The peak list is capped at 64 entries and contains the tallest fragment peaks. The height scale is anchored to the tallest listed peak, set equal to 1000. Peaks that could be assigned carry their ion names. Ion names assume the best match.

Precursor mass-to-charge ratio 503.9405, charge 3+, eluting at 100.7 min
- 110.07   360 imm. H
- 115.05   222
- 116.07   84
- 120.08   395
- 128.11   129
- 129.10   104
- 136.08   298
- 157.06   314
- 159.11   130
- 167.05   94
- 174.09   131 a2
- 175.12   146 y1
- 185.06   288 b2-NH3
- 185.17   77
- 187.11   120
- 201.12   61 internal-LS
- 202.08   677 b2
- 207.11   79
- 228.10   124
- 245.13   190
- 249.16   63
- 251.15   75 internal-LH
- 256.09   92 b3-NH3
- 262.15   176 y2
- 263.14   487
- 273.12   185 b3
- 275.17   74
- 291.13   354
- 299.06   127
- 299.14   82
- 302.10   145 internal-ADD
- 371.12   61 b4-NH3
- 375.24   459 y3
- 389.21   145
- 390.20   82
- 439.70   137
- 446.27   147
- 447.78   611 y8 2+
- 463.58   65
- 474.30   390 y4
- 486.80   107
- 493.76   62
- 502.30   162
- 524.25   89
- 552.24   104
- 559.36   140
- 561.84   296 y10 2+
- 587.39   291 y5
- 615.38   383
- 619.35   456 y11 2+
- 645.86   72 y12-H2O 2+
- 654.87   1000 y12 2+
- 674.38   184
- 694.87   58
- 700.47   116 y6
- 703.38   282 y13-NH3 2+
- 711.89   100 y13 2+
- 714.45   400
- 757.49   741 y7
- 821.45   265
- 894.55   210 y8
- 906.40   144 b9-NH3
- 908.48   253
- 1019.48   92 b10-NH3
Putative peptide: SNADDLHGLLVLSR (99%)
Modified residues: none; Theoretical neutral mass: 1508.7947 Da; Error: +3.3 ppm; Matched intensity: 55%; Bonds covered: 12 of 13; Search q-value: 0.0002; Species: Drosophila melanogaster; Measured neutral mass: 1508.800 Da

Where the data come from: Species sampled: Drosophila melanogaster. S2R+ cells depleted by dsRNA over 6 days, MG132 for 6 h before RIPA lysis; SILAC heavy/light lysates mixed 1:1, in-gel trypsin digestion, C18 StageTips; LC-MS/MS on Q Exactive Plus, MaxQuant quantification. Sample conditions: strain: S2R+; material: cells; silac mix: Hakai knockdown (heavy) vs lacZ control knockdown (light), forward. Digestion protease: trypsin. The mass spectrometer used was Q Exactive Plus, with HCD as the fragmentation method.